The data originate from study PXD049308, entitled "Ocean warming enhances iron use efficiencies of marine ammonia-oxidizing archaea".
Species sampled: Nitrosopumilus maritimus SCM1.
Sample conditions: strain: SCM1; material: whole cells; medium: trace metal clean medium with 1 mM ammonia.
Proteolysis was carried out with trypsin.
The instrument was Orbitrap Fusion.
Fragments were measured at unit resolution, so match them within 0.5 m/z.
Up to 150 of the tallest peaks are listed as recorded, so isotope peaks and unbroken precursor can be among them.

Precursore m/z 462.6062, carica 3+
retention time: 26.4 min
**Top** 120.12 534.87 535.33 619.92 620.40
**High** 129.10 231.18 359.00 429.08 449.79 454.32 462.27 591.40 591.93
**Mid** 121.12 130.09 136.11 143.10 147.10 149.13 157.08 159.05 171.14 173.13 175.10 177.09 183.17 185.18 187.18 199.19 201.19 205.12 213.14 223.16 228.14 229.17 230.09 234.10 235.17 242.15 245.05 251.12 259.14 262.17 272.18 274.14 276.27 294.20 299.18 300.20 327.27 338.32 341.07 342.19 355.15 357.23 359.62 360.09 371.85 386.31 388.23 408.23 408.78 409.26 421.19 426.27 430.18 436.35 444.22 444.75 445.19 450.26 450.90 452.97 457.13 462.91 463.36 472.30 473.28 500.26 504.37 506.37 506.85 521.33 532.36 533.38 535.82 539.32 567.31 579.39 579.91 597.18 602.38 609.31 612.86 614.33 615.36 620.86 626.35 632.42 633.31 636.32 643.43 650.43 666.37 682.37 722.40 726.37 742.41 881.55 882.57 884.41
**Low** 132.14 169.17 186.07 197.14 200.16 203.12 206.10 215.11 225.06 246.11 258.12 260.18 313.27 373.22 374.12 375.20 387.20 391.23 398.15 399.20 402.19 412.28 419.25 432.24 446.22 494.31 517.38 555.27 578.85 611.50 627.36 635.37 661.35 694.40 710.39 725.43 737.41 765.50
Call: FGLGLGVVSQRPR (0.99)
Modified residues: none | Intensity explained: 24% | Bond coverage: 9 of 12 | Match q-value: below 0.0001 | Order not fixed by the main ion series: G6-V7, S9-R11
Peak assignments:
175.10	y1 +R
272.18	y2 +P
643.43	y5 +SQR
742.41	y6 +V
449.79	y8++ +GV
506.37	y9++ +L
534.87	y10++ +G
591.40	y11++ +L
619.92	y12++ +G
205.12	b2 +FG
187.18	b2-H2O
177.09	a2
626.35	y5-NH3 or b7-H2O
120.12	immonium F